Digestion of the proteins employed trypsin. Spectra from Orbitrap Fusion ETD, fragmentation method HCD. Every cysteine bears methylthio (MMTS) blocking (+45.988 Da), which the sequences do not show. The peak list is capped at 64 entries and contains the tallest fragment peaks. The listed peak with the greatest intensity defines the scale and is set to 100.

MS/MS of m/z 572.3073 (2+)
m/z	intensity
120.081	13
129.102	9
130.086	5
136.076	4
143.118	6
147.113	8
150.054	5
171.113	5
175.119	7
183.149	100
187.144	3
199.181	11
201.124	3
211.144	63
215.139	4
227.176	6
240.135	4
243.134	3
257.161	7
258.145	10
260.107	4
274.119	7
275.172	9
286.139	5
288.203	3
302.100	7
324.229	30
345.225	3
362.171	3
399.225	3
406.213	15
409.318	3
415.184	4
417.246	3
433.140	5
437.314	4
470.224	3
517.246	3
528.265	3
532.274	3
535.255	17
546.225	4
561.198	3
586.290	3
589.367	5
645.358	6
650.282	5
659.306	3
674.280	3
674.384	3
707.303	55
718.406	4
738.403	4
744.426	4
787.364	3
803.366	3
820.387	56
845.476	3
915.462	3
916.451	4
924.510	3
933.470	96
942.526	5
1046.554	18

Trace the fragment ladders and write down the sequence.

The 2+ precursor at m/z 572.3073 corresponds to a neutral mass of 1142.600 Da.

y series from the C-terminal end, starting value H2O + H+ (19.018):
y1 147.113: +128.095 = K
y2 275.172: +128.059 = Q
y3 406.213: +131.041 = M
y4 535.255: +129.042 = E
y5 650.282: +115.027 = D
y6 707.303: +57.021 = G
y7 820.387: +113.084 = L/I
y8 933.470: +113.083 = L/I
y9 1046.554: +113.084 = L/I
The last y ion falls 97.05 short of MH+, which corresponds to P

b ladder as read from the N-terminus, with a proton (1.007) as the base:
b2 211.144: +210.137 = a gap, perhaps L/I + P
b3 324.229: +113.085 = L/I
b4 437.314: +113.085 = L/I
b 738.403: +301.089 = a gap, perhaps D + W
Gap from the last b ion to MH+ - H2O: 387.19 = a gap, left open

The spectrum is assigned to PILLGDEMQK, calculated mass 1142.601 Da. Note that the steps do not separate L from I.

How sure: confident
Interpreted peaks: 129.102 (y1-H2O), 130.086 (y1-NH3), 143.118 (internal LG-CO), 147.113 (y1), 171.113 (internal LG), 183.149 (a2), 199.181 (internal IL-CO), 211.144 (b2), 227.176 (internal IL), 257.161 (y2-H2O), 258.145 (y2-NH3), 260.107 (internal MQ), 275.172 (y2), 286.139 (internal LGD), 302.100 (internal GDE), 324.229 (b3), 399.225 (internal LLGD), 406.213 (y3), 409.318 (a4), 415.184 (internal LGDE), 433.140 (internal GDEM), 437.314 (b4), 517.246 (y4-H2O), 535.255 (y4), 650.282 (y5), 707.303 (y6), 738.403 (b7), 803.366 (y7-NH3), 820.387 (y7), 915.462 (y8-H2O), 916.451 (y8-NH3), 933.470 (y8), 1046.554 (y9)